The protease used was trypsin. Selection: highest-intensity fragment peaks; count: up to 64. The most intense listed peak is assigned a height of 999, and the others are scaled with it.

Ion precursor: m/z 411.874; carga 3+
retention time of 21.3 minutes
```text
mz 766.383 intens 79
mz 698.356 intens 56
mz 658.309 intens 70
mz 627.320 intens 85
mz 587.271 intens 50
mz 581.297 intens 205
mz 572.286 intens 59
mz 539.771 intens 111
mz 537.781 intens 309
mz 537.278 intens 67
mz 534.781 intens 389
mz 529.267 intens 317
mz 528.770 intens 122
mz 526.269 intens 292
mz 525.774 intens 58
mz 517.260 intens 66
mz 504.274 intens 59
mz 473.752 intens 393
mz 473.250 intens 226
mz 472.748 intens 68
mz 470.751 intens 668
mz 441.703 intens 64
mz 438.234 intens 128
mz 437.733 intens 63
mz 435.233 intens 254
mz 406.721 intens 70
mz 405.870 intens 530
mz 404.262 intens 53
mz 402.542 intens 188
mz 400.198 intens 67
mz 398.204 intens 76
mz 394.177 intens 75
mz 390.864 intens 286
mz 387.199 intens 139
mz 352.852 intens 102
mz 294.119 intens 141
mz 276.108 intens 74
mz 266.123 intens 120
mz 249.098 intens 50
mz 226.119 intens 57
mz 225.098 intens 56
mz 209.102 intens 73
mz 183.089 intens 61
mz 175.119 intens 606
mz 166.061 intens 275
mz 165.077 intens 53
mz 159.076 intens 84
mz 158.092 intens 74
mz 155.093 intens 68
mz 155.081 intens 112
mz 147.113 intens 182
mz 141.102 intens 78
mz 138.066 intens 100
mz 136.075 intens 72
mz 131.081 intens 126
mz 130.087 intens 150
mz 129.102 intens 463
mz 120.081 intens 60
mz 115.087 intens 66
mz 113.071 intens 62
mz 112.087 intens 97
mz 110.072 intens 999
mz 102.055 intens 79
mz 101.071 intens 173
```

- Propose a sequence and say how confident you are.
  [Formyl]-HQAGPATRPDR, fairly high

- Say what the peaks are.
  immonium Q at 101.071; immonium H at 110.072; immonium R-NH3 at 112.087; a1 at 138.066; int GP at 155.081; y1-NH3 at 158.092; b1 at 166.061; y1 at 175.119; int AGP at 226.119; a2 at 266.123; b2-H2O at 276.108; b2 at 294.119; y3 at 387.199; precursor-H2O+++ at 405.870; y7++ at 406.721; y8++ at 435.233; y9++ at 470.751; y10-H2O++ at 525.774; y4-NH3 at 526.269; y10++ at 534.781; y5-NH3 at 627.320; y6-NH3 at 698.356

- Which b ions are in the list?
  b1 and b2.

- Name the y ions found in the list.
  y1, y3, y7, y8, y9 and y10.